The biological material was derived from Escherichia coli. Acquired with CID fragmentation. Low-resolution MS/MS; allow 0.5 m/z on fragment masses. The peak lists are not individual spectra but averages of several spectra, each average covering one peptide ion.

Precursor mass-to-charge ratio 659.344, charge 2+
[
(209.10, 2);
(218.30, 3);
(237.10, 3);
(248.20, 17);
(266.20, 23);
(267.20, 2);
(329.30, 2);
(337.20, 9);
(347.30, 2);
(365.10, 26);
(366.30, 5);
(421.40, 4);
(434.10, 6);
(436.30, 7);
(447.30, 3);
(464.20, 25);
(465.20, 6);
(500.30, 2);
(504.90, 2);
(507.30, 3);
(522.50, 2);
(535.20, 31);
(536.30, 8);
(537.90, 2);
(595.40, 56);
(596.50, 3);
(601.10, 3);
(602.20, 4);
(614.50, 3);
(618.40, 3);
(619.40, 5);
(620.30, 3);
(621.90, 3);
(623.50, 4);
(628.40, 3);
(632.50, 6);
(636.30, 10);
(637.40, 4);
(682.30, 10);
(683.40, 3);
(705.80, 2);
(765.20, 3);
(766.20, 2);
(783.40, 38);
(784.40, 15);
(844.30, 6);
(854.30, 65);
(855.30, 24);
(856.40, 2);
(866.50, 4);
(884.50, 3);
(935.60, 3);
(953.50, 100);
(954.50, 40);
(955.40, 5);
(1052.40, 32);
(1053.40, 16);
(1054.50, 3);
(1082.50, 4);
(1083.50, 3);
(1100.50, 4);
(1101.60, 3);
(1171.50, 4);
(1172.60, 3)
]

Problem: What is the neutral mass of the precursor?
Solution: First m/z − 1.00728, then × 2: 1316.673 Da.

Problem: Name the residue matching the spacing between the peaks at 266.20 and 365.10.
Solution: A gap of 98.90 fits valine (V), residue mass 99.07.

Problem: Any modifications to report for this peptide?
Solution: Negative.

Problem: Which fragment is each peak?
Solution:
434.10 → y4
636.30 → y6
854.30 → y8
953.50 → y9
1052.40 → y10
595.40 → y11++
266.20 → b3
365.10 → b4
464.20 → b5
682.30 → b7
884.50 → b9
1100.50 → b11
248.20 → b3-H2O
1082.50 → b11-H2O
337.20 → a4
436.30 → a5
535.20 → y5 or b6
783.40 → y7 or b8
366.30 → b4 isotope
465.20 → b5 isotope
637.40 → y6 isotope
683.40 → b7 isotope
855.30 → y8 isotope
954.50 → y9 isotope
1053.40 → y10 isotope
1083.50 → b11-H2O isotope
1101.60 → b11 isotope

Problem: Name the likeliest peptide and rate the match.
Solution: GAHVVAFTTSEAK (confidence 99%)

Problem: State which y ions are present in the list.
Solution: y4, y6, y8, y9, y10 and y11.

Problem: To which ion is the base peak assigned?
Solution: It is y9 at m/z 953.50: the last 9 residues (VAFTTSEAK), charge 1+.

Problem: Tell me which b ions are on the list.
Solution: b3, b4, b5, b7, b9 and b11.

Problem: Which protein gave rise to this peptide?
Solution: Aldehyde reductase YahK (yahK, P75691), residues 198 to 210.